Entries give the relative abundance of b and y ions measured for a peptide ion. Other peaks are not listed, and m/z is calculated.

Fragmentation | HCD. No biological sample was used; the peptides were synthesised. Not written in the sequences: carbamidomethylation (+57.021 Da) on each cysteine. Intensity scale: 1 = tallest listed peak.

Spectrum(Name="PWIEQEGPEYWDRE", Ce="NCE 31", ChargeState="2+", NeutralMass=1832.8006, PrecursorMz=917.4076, ms2=[(148.060, 0.02, "y1"), (284.139, 1.00, "b2"), (304.162, 0.17, "y2"), (397.223, 0.21, "b3"), (419.188, 0.07, "y3"), (526.266, 0.14, "b4"), (605.268, 0.11, "y4"), (654.325, 0.06, "b5"), (768.331, 0.10, "y5"), (783.367, 0.07, "b6"), (840.389, 0.02, "b7"), (994.427, 0.13, "y7"), (1051.448, 0.36, "y8"), (1066.484, 0.01, "b9"), (1180.491, 0.17, "y9"), (1308.549, 0.16, "y10"), (1437.592, 0.22, "y11"), (1550.676, 0.16, "y12"), (1736.755, 0.01, "y13")])

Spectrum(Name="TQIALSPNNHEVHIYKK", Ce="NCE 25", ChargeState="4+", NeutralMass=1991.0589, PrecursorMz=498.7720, ms2=[(230.114, 1.00, "b2"), (343.198, 0.13, "b3"), (394.245, 0.04, "y6(2+)"), (414.235, 0.04, "b4"), (438.271, 0.04, "y3"), (460.246, 0.22, "y11(3+)"), (489.256, 0.27, "y12(3+)"), (526.951, 0.17, "y13(3+)"), (527.296, 0.18, "y8(2+)"), (550.630, 0.37, "y14(3+)"), (584.317, 0.02, "y9(2+)"), (588.325, 0.70, "y15(3+)"), (641.339, 0.04, "y10(2+)"), (689.865, 0.58, "y11(2+)"), (733.381, 0.68, "y12(2+)"), (789.923, 0.65, "y13(2+)"), (825.446, 0.37, "b8")])

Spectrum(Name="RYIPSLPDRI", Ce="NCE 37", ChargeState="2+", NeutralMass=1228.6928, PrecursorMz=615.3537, ms2=[(132.102, 0.05, "y1"), (288.203, 0.87, "y2"), (320.172, 0.15, "b2"), (399.229, 0.06, "y7(2+)"), (433.256, 0.30, "b3"), (500.283, 0.19, "y4"), (530.309, 0.02, "b4"), (549.806, 0.28, "b9(2+)"), (613.367, 0.06, "y5"), (617.341, 0.35, "b5"), (700.399, 0.15, "y6"), (730.425, 0.69, "b6"), (797.452, 1.00, "y7"), (827.477, 0.02, "b7"), (910.536, 0.23, "y8"), (942.504, 0.92, "b8"), (1073.599, 0.27, "y9")])

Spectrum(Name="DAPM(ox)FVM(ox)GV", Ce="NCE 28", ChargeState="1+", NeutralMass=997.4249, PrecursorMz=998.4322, ms2=[(284.124, 0.06, "b3"), (322.143, 0.17, "y3"), (421.212, 0.09, "y4"), (431.159, 0.15, "b4"), (568.280, 0.15, "y5"), (578.228, 0.31, "b5"), (677.296, 0.35, "b6"), (812.368, 1.00, "y7"), (824.332, 0.12, "b7"), (881.353, 0.04, "b8")])

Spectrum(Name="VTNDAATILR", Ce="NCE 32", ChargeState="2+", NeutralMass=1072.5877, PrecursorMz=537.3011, ms2=[(175.119, 0.14, "y1"), (201.123, 0.25, "b2"), (288.203, 0.07, "y2"), (401.287, 0.10, "y3"), (430.193, 0.05, "b4"), (487.767, 0.03, "y9(2+)"), (502.335, 0.32, "y4"), (573.372, 0.54, "y5"), (644.409, 0.55, "y6"), (759.436, 0.49, "y7"), (873.479, 1.00, "y8"), (974.527, 0.33, "y9")])

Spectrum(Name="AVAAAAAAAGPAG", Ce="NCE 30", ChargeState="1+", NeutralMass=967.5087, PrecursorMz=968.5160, ms2=[(242.150, 0.08, "b3"), (244.129, 0.17, "y3"), (301.151, 0.11, "y4"), (313.187, 0.27, "b4"), (372.188, 0.15, "y5"), (384.224, 0.56, "b5"), (443.225, 0.34, "y6"), (455.261, 0.79, "b6"), (514.262, 0.17, "y7"), (526.298, 1.00, "b7"), (597.336, 0.66, "b8"), (668.373, 0.11, "b9"), (725.394, 0.07, "b10")])

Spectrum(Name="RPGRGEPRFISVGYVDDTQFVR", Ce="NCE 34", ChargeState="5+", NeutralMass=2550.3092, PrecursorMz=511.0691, ms2=[(175.119, 0.53, "y1"), (254.161, 0.03, "b2"), (274.187, 0.22, "y2"), (275.161, 0.02, "y4(2+)"), (302.839, 0.01, "b8(3+)"), (325.685, 0.04, "y5(2+)"), (327.178, 0.16, "b6(2+)"), (383.198, 0.02, "y6(2+)"), (418.567, 0.11, "b11(3+)"), (421.256, 0.79, "y3"), (451.590, 0.10, "b12(3+)"), (470.597, 1.00, "b13(3+)"), (524.305, 0.02, "b5"), (524.951, 1.00, "b14(3+)"), (549.314, 0.57, "y4"), (557.974, 0.21, "b15(3+)"), (596.316, 0.60, "b16(3+)"), (627.347, 0.05, "b11(2+)"), (634.659, 0.57, "b17(3+)"), (650.362, 0.18, "y5"), (653.348, 0.05, "b6"), (676.881, 0.06, "b12(2+)"), (705.392, 0.70, "b13(2+)"), (765.389, 0.13, "y6"), (786.923, 0.26, "b14(2+)"), (880.416, 0.18, "y7"), (893.971, 0.03, "b16(2+)")])

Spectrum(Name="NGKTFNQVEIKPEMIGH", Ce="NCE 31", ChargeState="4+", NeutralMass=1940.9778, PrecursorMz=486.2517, ms2=[(156.077, 1.00, "y1"), (172.072, 0.03, "b2"), (213.098, 0.46, "y2"), (229.115, 0.18, "y4(2+)"), (300.167, 0.02, "b3"), (326.182, 0.16, "y3"), (331.666, 0.09, "b6(2+)"), (342.163, 0.16, "y6(2+)"), (384.874, 0.01, "y10(3+)"), (395.696, 0.07, "b7(2+)"), (401.214, 0.05, "b4"), (406.210, 0.28, "y7(2+)"), (445.230, 0.02, "b8(2+)"), (457.223, 0.11, "y4"), (462.752, 0.15, "y8(2+)"), (527.273, 0.39, "y9(2+)"), (548.283, 0.09, "b5"), (566.293, 0.02, "b10(2+)"), (576.808, 0.30, "y10(2+)"), (577.303, 0.21, "b15(3+)"), (586.265, 0.06, "y5"), (609.986, 0.05, "y16(3+)"), (640.837, 0.03, "y11(2+)"), (662.326, 0.11, "b6"), (683.318, 0.93, "y6"), (697.858, 0.04, "y12(2+)"), (771.393, 0.02, "y13(2+)"), (790.384, 0.11, "b7"), (811.413, 0.15, "y7"), (821.917, 0.02, "y14(2+)"), (924.497, 0.05, "y8"), (1053.540, 0.03, "y9")])